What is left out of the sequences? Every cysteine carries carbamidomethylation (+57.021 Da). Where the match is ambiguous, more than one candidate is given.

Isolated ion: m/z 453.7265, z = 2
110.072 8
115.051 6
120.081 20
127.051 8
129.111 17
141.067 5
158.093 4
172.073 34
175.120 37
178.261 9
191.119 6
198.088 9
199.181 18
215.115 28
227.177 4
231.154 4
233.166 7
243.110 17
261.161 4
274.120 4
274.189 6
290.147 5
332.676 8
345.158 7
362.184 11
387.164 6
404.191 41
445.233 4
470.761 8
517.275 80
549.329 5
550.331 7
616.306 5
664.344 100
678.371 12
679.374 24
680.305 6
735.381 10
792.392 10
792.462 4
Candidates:
1. GGGAFLNDR: 65%
2. GGGAFINDR: 35%
Peaks accounted for, taking the likeliest candidate: b2 = 115.051, F immonium = 120.081, y1-NH3 = 158.093, b3 = 172.073, y1 = 175.120, a4 = 215.115, int(FL-CO) = 233.166, b4 = 243.110, int(FL) = 261.161, y2 = 290.147, y5 2+ = 332.676, y3-NH3 = 387.164, y3 = 404.191, y4 = 517.275, y5 = 664.344, y6 = 735.381

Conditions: Taxonomy: Rhizobium etli CFN 42. Conditions of this sample: strain: CFN42; material: bacteroids from root nodules; setting: symbiosis with Phaseolus vulgaris; time: 18 days post-inoculation. Digestion was done with trypsin. Spectra were recorded on LTQ using HCD fragmentation.